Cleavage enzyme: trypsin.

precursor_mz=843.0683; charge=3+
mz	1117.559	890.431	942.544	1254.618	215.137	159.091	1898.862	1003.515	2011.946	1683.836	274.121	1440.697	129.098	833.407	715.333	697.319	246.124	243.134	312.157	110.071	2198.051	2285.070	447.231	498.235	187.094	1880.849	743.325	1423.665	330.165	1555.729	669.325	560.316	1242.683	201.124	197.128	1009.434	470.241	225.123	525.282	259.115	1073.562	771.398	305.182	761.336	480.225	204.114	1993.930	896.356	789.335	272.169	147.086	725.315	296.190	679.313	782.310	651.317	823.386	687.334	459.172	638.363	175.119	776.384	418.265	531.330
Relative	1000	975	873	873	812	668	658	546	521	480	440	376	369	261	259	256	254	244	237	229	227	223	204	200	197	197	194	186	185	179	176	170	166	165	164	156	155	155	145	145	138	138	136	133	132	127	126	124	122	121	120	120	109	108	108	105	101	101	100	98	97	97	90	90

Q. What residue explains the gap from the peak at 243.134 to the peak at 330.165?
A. The distance between the peaks is 87.031, which fits the residue mass of serine (S), 87.032.

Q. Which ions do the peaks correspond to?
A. 175.119 is y1+ +R, 447.231 is y4+ +GTN, 560.316 is y5+ +I, 776.384 is y7+ +SE, 833.407 is y8+ +G, 890.431 is y9+ +G, 1003.515 is y10+ +L, 1117.559 is y11+ +N, 1254.618 is y12+ +H, 1440.697 is y13+ +W, 1555.729 is y14+ +D, 1898.862 is y17+ +DVE, 2011.946 is y18+ +I, 2285.070 is y20+ +SW, 243.134 is b2+ +EL, 330.165 is b3+ +S, 187.094 is y3-NH3++, 1423.665 is y13-NH3+, 1880.849 is y17-H2O+, 1993.930 is y18-H2O+, 225.123 is b2-H2O+, 312.157 is b3-H2O+, 498.235 is b4-H2O+, 215.137 is a2+, 201.124 is LS internal, 246.124 is SW-CO internal, 274.121 is SW internal, 459.172 is DVED internal, 110.071 is imm. H, 159.091 is imm. W

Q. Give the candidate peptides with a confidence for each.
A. ELSWIDVEDWHNLGGSEIGTNR, 99%

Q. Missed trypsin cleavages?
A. None.

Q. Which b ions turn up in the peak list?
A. b2 and b3.

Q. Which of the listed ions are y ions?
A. y1, y4, y5, y7, y8, y9, y10, y11, y12, y13, y14, y17, y18 and y20.

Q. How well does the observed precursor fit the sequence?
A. Calc. m/z 843.0665, error +2.2 ppm.